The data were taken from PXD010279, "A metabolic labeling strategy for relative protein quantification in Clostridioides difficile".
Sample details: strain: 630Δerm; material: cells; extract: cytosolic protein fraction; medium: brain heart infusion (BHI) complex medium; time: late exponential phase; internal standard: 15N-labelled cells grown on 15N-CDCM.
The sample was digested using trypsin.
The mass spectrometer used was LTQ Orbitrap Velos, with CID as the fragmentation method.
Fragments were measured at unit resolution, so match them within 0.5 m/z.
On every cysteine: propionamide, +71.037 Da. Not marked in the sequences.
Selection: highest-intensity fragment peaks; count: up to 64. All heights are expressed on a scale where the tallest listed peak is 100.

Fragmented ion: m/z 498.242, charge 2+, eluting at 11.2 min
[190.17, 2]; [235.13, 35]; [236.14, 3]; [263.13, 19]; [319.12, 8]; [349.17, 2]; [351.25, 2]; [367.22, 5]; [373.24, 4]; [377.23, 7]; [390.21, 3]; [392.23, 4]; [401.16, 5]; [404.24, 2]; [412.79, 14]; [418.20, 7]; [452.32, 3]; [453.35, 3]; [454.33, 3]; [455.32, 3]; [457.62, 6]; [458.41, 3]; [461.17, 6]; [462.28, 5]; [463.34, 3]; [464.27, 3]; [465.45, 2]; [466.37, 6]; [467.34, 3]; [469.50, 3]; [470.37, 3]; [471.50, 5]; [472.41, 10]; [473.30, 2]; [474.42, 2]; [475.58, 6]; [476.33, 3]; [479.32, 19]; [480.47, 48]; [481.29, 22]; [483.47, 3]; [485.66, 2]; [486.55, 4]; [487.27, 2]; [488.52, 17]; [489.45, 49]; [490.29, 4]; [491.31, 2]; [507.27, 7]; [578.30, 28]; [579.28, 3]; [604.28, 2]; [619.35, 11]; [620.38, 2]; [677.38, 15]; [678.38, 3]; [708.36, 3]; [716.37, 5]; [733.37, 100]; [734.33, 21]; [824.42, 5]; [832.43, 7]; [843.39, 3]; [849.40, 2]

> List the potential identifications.
YVNNQTEK
Est. probability: 0.99

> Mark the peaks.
{"y6": 733.37, "b2": 263.13, "b7": 849.40, "y4-H2O": 487.27, "y6-NH3": 716.37, "a2": 235.13, "a3": 349.17, "y5 or b5": 619.35, "precursor-H2O++": 489.45, "y6 isotope": 734.33}